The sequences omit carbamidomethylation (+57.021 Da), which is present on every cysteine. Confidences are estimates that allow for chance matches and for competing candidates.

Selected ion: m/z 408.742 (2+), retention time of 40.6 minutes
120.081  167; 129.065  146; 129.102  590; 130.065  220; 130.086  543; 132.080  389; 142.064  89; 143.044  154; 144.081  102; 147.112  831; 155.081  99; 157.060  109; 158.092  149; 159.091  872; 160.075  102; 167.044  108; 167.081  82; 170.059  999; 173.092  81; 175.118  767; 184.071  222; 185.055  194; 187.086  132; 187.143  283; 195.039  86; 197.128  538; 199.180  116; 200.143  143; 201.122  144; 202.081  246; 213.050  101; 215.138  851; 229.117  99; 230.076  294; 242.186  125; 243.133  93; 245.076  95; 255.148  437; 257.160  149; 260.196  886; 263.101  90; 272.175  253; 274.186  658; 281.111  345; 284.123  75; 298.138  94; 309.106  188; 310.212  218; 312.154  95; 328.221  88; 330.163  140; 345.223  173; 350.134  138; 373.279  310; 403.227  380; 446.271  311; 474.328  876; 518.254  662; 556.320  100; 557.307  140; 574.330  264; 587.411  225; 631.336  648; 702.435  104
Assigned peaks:
147.112 y1 +K
260.196 y2 +L
373.279 y3 +L
474.328 y4 +T
587.411 y5 +I
702.435 y6 +D
230.076 b2 +ND
129.102 y1-18
130.086 y1-17
242.186 y2-18
213.050 b2-17
202.081 a2
310.212 internal ITL-18
312.154 internal DIT-18
328.221 internal ITL
330.163 internal DIT
Candidate sequences: {"NDITLLK": "about even", "NDLTLLK": "about even"}
These differ only by I and L, which have the same mass.
Neutral mass: 815.469 Da

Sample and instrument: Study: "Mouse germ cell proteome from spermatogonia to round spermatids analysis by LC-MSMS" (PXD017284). Derived from Mus musculus. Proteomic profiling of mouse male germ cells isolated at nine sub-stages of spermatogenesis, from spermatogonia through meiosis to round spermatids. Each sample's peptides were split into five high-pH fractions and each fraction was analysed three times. The sample: material: male germ cells; fraction: fraction 1. Digested with trypsin. Setup: Q Exactive HF, HCD.